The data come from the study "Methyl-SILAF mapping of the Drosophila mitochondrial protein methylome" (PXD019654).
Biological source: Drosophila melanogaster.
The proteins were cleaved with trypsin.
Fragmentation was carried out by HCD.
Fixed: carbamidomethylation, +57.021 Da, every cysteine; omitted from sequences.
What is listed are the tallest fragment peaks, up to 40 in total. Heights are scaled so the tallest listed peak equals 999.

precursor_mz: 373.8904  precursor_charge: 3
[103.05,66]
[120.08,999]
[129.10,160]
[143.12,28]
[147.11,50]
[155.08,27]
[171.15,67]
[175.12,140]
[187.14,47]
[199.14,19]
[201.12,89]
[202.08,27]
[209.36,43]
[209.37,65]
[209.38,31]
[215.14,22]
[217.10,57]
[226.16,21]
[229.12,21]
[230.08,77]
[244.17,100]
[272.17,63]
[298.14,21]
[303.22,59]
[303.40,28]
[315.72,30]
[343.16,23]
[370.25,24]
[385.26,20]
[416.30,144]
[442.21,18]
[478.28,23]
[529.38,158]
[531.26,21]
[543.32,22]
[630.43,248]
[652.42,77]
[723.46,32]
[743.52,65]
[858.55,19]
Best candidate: FNDLTLIKR (confident, 99%)
PTMs: none; Molecular formula: C51H86N14O14; Theoretical neutral mass: 1118.6448 Da; Precursor mass error: +4.1 ppm; Explained intensity: 67%; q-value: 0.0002
Peak assignments:
imm. F	120.08
y5	630.43
y4	529.38
y3	416.30
y1	175.12
int(DL-CO)	201.12
int(ND)	230.08
y6	743.52
y2	303.22
int(LT-CO)	187.14
y5^2	315.72
int(ND-CO)	202.08
y8-NH3^2	478.28
int(NDL)	343.16
int(LT)	215.14
int(DL)	229.12
y7	858.55